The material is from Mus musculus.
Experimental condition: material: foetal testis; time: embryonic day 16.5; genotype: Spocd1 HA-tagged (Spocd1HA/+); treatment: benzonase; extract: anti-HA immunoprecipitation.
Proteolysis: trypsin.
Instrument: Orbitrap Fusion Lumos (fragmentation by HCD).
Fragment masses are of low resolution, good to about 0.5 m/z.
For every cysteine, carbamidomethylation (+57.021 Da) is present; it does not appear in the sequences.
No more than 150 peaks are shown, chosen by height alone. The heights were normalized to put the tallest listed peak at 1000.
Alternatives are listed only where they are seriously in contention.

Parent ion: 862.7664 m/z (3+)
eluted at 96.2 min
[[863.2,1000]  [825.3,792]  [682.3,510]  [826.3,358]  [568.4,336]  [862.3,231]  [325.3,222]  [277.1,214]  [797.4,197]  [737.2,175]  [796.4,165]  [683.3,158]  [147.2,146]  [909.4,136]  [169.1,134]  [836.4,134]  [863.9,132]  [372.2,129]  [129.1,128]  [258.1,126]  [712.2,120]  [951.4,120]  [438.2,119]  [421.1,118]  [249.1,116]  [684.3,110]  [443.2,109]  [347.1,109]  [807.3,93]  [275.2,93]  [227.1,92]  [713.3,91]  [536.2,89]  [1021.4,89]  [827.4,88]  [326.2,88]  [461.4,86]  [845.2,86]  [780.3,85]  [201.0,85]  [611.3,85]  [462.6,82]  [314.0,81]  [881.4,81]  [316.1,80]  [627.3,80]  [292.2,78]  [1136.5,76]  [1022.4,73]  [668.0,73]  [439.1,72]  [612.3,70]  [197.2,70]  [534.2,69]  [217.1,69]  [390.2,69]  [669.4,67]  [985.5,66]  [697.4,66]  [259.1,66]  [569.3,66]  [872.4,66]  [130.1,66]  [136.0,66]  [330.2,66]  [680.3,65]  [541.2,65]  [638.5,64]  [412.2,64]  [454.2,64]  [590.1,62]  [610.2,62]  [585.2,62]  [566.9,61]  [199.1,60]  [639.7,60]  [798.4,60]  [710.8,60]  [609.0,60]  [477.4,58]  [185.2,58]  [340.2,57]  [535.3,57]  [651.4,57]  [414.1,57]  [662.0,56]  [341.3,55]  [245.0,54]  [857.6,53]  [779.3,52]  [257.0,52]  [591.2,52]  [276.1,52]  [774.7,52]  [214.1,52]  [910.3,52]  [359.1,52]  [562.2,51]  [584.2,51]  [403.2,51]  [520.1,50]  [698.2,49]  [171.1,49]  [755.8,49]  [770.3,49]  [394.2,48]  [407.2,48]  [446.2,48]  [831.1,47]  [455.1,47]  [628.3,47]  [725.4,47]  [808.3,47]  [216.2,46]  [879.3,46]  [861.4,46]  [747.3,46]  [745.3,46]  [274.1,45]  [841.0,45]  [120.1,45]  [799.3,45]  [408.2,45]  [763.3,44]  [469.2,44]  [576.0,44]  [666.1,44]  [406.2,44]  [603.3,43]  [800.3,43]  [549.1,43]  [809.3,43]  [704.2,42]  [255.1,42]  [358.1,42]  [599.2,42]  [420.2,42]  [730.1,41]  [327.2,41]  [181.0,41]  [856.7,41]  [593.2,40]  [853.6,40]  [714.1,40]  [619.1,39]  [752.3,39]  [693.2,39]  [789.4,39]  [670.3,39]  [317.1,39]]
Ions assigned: y1 +K 147.2 | y3 +YQ 438.2 | y4 +F 585.2 | y5 +P 682.3 | y6 +N 796.4 | y7 +L 909.4 | y9^2 +PE 568.4 | y16^2 881.4 | b2 +KY 292.2 | b5 +QEY 712.2 | b6 +I 825.3 | b8 +PV 1021.4 | y2-NH3 258.1 | y3-NH3 421.1 | y6-NH3 779.3 | b2-H2O 274.1 | b3-NH3 403.2 | a6 797.4 | y2 or b4^2 275.2 | immonium F 120.1 | immonium Y 136.0 | y5+i 683.3 | b6+i 826.3 | y7+i 910.3 | b8+i 1022.4
Best candidate: KYQEYIPVQSGASPELNPFYQK
Confidence in the match: 99%
Calculated mass: 2585.2802 Da
Backbone bonds with an ion: 11 of 21
Precursor neutral mass: 2585.277 Da